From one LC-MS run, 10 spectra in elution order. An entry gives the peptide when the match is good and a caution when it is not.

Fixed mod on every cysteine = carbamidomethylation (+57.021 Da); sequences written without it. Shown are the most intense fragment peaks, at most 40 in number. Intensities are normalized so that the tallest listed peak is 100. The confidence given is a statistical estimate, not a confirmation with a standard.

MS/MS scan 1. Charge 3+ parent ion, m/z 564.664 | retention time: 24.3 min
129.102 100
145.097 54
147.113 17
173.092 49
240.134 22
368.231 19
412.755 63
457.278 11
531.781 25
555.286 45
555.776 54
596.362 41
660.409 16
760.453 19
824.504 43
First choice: TAAEKPAAKPAAAKPAAK
Certainty: about even, 50%
Alternatives: TAAEKPAAKPAAKPAAAK, less likely, 35%
Another sequence also explains some of the peaks.
Interpreted peaks (top candidate): 147.11 [y1], 145.10 [y3++], 824.50 [y9], 412.76 [y9++], 596.36 [y13++], 660.41 [y14++], 760.45 [y16++], 173.09 [b2], 129.10 [y1-H2O], 368.23 [y4-H2O], 240.13 [internal PAA]

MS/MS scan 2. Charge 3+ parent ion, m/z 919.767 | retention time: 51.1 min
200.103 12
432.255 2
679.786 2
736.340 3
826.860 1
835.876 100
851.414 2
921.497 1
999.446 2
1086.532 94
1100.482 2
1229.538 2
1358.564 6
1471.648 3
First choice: no reliable match

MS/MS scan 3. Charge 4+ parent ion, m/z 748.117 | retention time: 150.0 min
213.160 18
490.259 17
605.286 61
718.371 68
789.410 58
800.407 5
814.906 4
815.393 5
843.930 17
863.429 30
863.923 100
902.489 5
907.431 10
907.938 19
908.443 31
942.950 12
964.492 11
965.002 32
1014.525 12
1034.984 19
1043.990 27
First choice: KLTQSYQDVQDHLAEGAN[Deamidated]SLALDDVTR picked at isotope +1
Certainty: more likely than not, 65%
Alternatives: KLTQSYQDVQ[Deamidated]DHLAEGANSLALDDVTR picked at isotope +1, less likely, 5%; KLTQ[Deamidated]SYQDVQDHLAEGANSLALDDVTR picked at isotope +1, less likely, 5%; KLTQSYQ[Deamidated]DVQDHLAEGANSLALDDVTR picked at isotope +1, less likely, 5%
Protein's organism: Pseudomonas putida
Interpreted peaks (top candidate): 490.26 [y4], 605.29 [y5], 718.37 [y6], 789.41 [y7], 902.49 [y8], 907.43 [b16++], 942.95 [b17++], 1043.99 [b19++], 1034.98 [b19-H2O++], 907.94 [b16++ M+1], 908.44 [b16++ M+2]

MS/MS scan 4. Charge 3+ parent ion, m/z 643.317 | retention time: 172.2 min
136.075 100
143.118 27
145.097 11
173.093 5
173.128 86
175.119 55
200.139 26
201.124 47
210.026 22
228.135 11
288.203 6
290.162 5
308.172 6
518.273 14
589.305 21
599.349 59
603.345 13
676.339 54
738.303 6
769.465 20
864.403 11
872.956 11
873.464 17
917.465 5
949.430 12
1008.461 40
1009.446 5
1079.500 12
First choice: SLSSVFNIAGSGMSAQNTR picked at isotope +1
Certainty: highly likely, 90%
Intensity explained: 53%
Backbone bonds with an ion: 8 of 18
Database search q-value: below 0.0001
Protein's organism: Pseudomonas putida
Order taken from the database: S1-L2, S3-I8, G10-S11, G12-M13, Q16-T18
Interpreted peaks: 175.12 [y1], 518.27 [y4], 589.31 [y5], 676.34 [y6], 864.40 [y8], 1008.46 [y10], 1079.50 [y11], 201.12 [b2], 173.13 [a2], 200.14 [internal NI-CO], 228.14 [internal NI]

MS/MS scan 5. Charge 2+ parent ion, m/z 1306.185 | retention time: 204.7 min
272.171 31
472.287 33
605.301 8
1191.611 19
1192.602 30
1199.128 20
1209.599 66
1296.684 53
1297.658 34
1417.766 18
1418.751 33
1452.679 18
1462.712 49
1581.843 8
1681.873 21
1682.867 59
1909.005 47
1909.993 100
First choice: VNSQSGKGGITYLLEQEYGISLPR picked at isotope +2
Certainty: highly likely, 90%
Intensity explained: 68%
Backbone bonds with an ion: 6 of 23
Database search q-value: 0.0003
Protein's organism: Pseudomonas putida
Order taken from the database: V1-K7, G8-I10, T11-Y12, E15-I20, S21-L22, P23-R24
Interpreted peaks: 272.17 [y2], 472.29 [y4], 1417.77 [y12], 1681.87 [y14], 1909.01 [y17], 1192.60 [b12], 1418.75 [b14], 1209.60 [b23-NH3++], 1682.87 [y14 M+1], 1909.99 [y17 M+1]

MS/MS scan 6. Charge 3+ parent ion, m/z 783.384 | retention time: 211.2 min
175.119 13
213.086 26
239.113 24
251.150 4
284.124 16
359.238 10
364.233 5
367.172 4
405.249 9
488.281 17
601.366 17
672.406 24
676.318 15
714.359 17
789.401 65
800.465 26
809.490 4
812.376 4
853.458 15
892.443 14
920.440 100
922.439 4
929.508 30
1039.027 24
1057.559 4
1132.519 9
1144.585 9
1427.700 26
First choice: RWDFALMPDASQEQALEALR picked at isotope +1
Certainty: highly likely, 90%
Intensity explained: 82%
Backbone bonds with an ion: 13 of 19
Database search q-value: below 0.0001
Protein's organism: Pseudomonas putida
Order taken from the database: R1-A5, P8-D9, A18-L19
Interpreted peaks: 175.12 [y1], 359.24 [y3], 488.28 [y4], 601.37 [y5], 672.41 [y6], 800.47 [y7], 929.51 [y8], 1057.56 [y9], 1144.59 [y10], 1427.70 [y13], 714.36 [y13++], 676.32 [b5], 789.40 [b6], 920.44 [b7], 1132.52 [b9], 892.44 [a7], 213.09 [internal PD], 284.12 [internal PDA]

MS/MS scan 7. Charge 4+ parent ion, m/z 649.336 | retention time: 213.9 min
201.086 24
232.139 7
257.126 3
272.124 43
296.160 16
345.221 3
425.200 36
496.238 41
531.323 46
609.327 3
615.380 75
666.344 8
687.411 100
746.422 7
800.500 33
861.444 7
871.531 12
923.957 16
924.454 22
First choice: unassigned

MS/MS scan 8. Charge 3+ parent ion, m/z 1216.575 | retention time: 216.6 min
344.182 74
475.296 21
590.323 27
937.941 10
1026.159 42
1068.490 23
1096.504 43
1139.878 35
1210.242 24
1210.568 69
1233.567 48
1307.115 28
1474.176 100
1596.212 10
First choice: TELLDKGYDFTLDYVGEVAGN[Deamidated]LHGGYNDDKTAR
Certainty: more likely than not, 65%
Interpreted peaks: 475.30 [y4], 590.32 [y5], 1096.50 [y10], 1233.57 [y11], 937.94 [y18++], 1307.12 [y24++], 1596.21 [y29++], 1139.88 [y31+++], 344.18 [b3], 1210.57 [precursor-H2O+++]

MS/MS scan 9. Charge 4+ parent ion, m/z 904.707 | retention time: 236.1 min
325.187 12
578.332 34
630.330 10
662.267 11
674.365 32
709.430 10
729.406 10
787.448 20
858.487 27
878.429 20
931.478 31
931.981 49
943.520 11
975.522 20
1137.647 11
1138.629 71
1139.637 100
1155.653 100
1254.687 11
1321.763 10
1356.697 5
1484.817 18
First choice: MCEQLLQGGAPGLHFYTLNQAEPSLAIWNNLK picked at isotope +2
Certainty: about even, 55%
Interpreted peaks: 674.37 [y5], 787.45 [y6], 858.49 [y7], 1155.65 [y10], 578.33 [y10++], 662.27 [b5], 1137.65 [y10-H2O], 1138.63 [y10-NH3], 1139.64 [y10-NH3 M+1]

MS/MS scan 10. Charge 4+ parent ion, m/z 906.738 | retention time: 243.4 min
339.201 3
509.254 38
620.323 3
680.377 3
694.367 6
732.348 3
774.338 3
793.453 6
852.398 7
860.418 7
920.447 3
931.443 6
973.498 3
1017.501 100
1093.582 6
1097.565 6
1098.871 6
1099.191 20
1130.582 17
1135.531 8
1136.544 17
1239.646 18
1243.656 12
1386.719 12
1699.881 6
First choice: KILEVGEDNVAAFIAEPIQGAGGVIIPPETYWPK picked at isotope +2
Certainty: highly likely, 90%
Intensity explained: 70%
Backbone bonds with an ion: 8 of 33
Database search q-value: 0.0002
Protein's organism: Pseudomonas putida
Order taken from the database: K1-V10, I14-E16, P17-V24, P28-K34
Interpreted peaks: 920.45 [y7], 1017.50 [y8], 509.25 [y8++], 1130.58 [y9], 1243.66 [y10], 1097.57 [b10], 1239.65 [b12], 620.32 [b12++], 1386.72 [b13], 1699.88 [b16], 339.20 [internal PIQ], 774.34 [internal PPETYW]

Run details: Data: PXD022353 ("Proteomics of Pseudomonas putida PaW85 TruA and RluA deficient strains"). The sample comes from Pseudomonas putida KT2440. Conditions of this sample: strain: PaW85 (KT2440 isogenic); material: whole cells; genotype: truA deletion; medium: M9 glucose + casamino acids; time: mid-log phase. The peptides come from proteins digested with trypsin. Measured on LTQ Orbitrap XL.